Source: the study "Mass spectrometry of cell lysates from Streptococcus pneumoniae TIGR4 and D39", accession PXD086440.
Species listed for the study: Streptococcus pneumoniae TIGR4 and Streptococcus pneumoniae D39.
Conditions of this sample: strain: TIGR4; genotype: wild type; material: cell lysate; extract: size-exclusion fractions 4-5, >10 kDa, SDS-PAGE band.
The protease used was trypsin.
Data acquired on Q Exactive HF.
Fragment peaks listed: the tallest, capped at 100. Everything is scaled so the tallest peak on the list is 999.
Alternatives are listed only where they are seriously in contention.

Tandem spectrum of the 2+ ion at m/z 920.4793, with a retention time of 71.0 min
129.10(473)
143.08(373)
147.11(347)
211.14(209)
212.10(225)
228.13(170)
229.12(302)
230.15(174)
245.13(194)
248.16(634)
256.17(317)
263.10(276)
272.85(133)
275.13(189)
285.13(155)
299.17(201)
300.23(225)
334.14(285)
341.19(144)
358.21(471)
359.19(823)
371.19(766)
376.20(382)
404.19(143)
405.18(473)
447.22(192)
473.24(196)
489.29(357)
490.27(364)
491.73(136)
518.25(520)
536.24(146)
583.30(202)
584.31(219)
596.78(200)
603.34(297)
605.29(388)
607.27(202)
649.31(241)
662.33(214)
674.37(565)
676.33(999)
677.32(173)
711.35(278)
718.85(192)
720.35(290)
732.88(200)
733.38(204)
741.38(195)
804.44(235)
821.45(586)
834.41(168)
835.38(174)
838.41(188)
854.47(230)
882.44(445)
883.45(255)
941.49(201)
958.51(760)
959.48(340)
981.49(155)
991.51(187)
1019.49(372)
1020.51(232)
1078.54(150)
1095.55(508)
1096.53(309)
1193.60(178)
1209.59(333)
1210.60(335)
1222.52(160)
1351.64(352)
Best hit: AAIDFLNHHFANLQTK
Match probability: 99%
Lower-ranked matches: n/a
Molecular formula: C84H126N24O23
Calculated mass: 1838.9428 Da
Precursor mass error: +0.7 ppm
Share of listed intensity explained: 59%
Protein match: Glucose-6-phosphate isomerase (pgi, Q04IA2)
Protein positions: 91-106
Neutral mass: 1838.944 Da
Matched peaks:
| m/z | ion |
|---|---|
| 147.11 | y1 |
| 248.16 | y2 |
| 489.29 | y4 |
| 603.34 | y5 |
| 821.45 | y7 |
| 958.51 | y8 |
| 1095.55 | y9 |
| 1209.59 | y10 |
| 143.08 | b2 |
| 256.17 | b3 |
| 371.19 | b4 |
| 518.25 | b5 |
| 882.44 | b8 |
| 1019.49 | b9 |
| 1351.64 | b12 |
| 676.33 | b12++ |
| 732.88 | b13++ |
| 129.10 | y1-H2O |
| 230.15 | y2-H2O |
| 358.21 | y3-H2O |
| 359.19 | y3-NH3 |
| 941.49 | y8-NH3 |
| 1078.54 | y9-NH3 |
| 838.41 | b15-H2O++ |
| 490.27 | a5 |
| 991.51 | a9 |
| 228.13 | internal LN |
| 229.12 | internal ID |
| 263.10 | internal DF |
| 299.17 | internal ANL |
| 447.22 | internal AIDF |
| 733.38 | b13++ iso1 |
| 1210.60 | y10 iso1 |